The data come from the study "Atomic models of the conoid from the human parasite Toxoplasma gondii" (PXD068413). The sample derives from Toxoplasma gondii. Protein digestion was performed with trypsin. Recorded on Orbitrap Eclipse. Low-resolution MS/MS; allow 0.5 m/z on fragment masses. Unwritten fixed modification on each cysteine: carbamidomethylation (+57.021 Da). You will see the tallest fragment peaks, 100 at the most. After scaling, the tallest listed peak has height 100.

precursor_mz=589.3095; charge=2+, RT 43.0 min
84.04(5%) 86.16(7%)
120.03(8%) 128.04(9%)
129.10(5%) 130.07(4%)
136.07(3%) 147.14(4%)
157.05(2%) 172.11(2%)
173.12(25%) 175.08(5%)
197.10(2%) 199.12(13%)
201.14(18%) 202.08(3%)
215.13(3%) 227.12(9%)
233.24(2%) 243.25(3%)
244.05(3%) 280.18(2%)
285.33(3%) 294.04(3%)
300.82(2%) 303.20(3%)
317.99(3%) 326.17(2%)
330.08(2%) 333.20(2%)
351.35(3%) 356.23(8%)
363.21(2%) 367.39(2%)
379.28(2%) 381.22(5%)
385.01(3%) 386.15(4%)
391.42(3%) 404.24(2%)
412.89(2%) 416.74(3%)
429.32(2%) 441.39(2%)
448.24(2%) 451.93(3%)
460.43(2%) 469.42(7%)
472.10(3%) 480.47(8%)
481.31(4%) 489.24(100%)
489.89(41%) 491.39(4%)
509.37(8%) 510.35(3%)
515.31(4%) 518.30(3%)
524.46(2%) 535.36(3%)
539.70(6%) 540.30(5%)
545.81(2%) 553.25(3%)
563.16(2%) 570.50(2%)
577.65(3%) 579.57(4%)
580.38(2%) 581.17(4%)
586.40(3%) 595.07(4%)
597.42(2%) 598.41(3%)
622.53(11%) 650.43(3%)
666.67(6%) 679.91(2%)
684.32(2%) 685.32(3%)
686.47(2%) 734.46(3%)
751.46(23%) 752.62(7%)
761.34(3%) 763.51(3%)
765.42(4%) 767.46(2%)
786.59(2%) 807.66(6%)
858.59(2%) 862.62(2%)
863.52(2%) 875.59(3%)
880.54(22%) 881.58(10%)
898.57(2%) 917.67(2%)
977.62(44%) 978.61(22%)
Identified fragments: y8++ at 489.24, y8 at 977.62, a2 at 173.12, y6 at 751.46, y8 isotope at 978.61, y7 at 880.54, b2 at 201.14, y5 at 622.53, y7 isotope at 881.58, imm. F at 120.03, y4 at 509.37, y6 isotope at 752.62, imm. L/I at 86.16, y3 at 381.22, y4-H2O at 491.39, y1 at 147.14, y4 isotope at 510.35, y6-NH3 at 734.46, y7-NH3 at 863.52, b3-H2O at 280.18
Candidate: VTPEEIQSFK
Probability correct: 99%
Calculated mass: 1176.6027 Da; Error: +1.5 ppm; Explained intensity: 51%; Bond coverage: 7 of 9; Protein match: Rhoptry metalloprotease toxolysin TLN1 (TLN1, S8G9G0); Taxon: Toxoplasma gondii; Stretches of unproven order: V1-T2, S8-F9